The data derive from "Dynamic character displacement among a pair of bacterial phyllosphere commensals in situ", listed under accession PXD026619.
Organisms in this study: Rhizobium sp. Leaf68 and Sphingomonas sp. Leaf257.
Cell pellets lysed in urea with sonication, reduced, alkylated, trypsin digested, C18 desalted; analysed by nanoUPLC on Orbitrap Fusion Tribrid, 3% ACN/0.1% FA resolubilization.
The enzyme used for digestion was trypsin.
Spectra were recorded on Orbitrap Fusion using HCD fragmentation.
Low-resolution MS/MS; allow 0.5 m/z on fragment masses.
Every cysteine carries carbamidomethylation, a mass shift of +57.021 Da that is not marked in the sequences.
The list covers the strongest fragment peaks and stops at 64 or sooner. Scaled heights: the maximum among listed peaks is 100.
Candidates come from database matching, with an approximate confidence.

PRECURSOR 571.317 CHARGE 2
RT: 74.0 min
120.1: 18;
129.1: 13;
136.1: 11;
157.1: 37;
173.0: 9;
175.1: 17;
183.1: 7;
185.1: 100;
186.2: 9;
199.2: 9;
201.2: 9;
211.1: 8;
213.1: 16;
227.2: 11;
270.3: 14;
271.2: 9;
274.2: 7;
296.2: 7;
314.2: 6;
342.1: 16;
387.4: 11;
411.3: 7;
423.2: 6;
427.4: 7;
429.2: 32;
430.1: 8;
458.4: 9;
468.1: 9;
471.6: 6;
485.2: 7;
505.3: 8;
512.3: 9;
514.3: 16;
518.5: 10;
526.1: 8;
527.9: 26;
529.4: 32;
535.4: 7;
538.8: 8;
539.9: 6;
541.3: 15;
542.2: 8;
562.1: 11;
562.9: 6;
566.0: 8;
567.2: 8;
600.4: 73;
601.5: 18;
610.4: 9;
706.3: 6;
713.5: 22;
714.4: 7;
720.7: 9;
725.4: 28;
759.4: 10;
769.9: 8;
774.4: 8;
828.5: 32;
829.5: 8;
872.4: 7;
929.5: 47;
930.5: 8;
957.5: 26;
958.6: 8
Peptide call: SPEDIAAALVR
Chance of being right: 99%
Modifications: none | Molecular formula: C49H84N14O17 | Share of listed intensity explained: 52% | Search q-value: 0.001 | Measured neutral mass: 1140.619 Da | Order taken from the database: none
Fragment assignments:
a2: 157.1
y1: 175.1
b2: 185.1
y2: 274.2
b3-H2O: 296.2
b3: 314.2
y3: 387.4
b4-H2O: 411.3
b4: 429.2
b4 M+1: 430.1
y4: 458.4
y10++: 527.9
y5: 529.4
b5: 542.2
y6: 600.4
y6 M+1: 601.5
y7: 713.5
y7 M+1: 714.4
y8: 828.5
y8 M+1: 829.5
y9: 957.5
y9 M+1: 958.6